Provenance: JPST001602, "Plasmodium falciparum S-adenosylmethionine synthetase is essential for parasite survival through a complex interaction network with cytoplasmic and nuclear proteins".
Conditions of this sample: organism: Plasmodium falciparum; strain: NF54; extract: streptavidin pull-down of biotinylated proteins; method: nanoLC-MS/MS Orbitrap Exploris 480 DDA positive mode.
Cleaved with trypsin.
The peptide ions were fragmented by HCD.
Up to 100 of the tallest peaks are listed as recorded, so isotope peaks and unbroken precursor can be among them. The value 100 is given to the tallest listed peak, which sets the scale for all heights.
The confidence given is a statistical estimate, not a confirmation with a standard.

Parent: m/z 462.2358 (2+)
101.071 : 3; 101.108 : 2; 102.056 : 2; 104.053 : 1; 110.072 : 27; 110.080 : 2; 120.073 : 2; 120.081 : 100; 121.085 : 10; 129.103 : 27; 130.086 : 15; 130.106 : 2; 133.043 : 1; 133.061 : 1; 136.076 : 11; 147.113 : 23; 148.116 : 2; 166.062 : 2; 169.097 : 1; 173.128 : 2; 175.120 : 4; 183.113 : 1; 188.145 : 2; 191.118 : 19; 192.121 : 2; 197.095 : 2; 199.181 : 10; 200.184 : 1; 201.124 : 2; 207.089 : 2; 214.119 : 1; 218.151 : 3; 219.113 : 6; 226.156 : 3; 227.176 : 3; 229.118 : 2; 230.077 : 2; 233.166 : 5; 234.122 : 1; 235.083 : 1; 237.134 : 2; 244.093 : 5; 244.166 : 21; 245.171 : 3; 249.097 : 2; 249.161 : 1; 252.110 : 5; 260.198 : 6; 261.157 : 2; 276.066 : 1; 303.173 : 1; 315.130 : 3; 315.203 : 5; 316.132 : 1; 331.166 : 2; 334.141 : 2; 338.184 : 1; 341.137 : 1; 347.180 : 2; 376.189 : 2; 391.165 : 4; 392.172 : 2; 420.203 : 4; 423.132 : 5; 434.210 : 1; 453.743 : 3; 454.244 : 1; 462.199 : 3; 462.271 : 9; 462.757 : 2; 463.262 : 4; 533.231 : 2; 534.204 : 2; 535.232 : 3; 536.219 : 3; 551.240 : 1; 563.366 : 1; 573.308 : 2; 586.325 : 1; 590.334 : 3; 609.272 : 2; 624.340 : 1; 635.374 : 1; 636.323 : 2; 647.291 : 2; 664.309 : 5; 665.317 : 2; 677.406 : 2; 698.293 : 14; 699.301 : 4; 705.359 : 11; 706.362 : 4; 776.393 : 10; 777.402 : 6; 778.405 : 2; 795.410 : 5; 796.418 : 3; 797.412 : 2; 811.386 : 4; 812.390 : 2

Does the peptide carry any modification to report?
No, none.

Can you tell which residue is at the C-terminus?
Lysine, written K.

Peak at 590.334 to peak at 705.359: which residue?
Here the gap is 115.025, a match for aspartate (D) with its residue mass of 115.027.

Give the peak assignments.
147.113  y1 +K
244.166  y2 +P
315.203  y3 +A
590.334  y5 +QF
705.359  y6 +D
776.393  y7 +A
219.113  b2 +FA
334.141  b3 +D
609.272  b5 +QF
129.103  y1-H2O
130.086  y1-NH3
226.156  y2-H2O
573.308  y5-NH3
191.118  a2
169.097  internal AP
244.093  internal DQ
315.130  internal ADQ
391.165  internal DQF
462.199  internal ADQF
101.071  Q immonium
101.108  K immonium
120.081  F immonium
121.085  F immonium iso1
130.106  y1-H2O iso1
148.116  y1 iso1
192.121  a2 iso1
245.171  y2 iso1
316.132  internal ADQ iso1
392.172  internal DQF iso1
706.362  y6 iso1
777.402  y7 iso1
778.405  y7 iso2

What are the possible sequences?
FADQFAPK
Confidence: secure, 99%